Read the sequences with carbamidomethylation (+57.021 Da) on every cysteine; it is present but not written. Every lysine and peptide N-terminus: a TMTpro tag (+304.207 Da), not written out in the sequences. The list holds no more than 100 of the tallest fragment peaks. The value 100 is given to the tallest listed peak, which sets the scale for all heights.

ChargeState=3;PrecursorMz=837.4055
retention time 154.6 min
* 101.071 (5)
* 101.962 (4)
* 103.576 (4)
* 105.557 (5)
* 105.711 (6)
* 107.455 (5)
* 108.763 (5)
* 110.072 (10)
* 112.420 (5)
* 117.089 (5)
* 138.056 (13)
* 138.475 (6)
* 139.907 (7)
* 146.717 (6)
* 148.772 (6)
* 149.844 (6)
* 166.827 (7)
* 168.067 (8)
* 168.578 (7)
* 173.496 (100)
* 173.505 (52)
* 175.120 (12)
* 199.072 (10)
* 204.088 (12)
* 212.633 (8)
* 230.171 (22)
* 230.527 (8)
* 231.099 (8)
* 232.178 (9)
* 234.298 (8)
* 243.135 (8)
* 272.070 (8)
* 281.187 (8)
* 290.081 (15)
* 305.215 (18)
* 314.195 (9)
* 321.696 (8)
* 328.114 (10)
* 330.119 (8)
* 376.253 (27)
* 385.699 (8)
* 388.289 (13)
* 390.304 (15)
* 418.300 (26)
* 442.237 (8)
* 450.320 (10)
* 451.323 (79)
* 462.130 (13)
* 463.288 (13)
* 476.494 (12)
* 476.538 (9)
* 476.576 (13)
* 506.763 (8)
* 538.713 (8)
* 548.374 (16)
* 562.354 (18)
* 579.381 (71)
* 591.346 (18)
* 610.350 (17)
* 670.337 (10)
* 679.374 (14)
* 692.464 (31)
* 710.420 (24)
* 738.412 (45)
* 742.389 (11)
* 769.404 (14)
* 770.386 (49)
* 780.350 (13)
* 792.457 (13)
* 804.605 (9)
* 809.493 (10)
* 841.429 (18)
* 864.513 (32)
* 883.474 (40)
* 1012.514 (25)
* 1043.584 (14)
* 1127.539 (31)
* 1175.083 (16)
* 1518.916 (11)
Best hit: ASFCLEDTECEGDIQK
Estimated probability: 99%
Lower-ranked matches: none
Formula: C93[13C]14H170N22[15N]4O38S2
Calculated monoisotopic mass: 2509.1962 Da
Share of listed intensity explained: 37%
Bonds covered: 11 of 15
Protein match: Lysyl oxidase homolog 2 (Loxl2, P58022)
Taxon: Mus musculus
Observed mass: 2509.195 Da
Fragment assignments: 451.323 is y1, 579.381 is y2, 692.464 is y3, 864.513 is y5, 376.253 is b1, 463.288 is b2, 610.350 is b3, 770.386 is b4, 883.474 is b5, 1012.514 is b6, 1127.539 is b7, 562.354 is y2-NH3, 742.389 is a4, 462.130 is internal CEGD, 101.071 is Imm-Q, 305.215 is whole tag

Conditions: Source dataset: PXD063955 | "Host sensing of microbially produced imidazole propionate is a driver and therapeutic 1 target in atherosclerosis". Sampled organism(s): Mus musculus. The protease used was trypsin. Tandem mass spectra were obtained on Orbitrap Fusion by means of HCD fragmentation.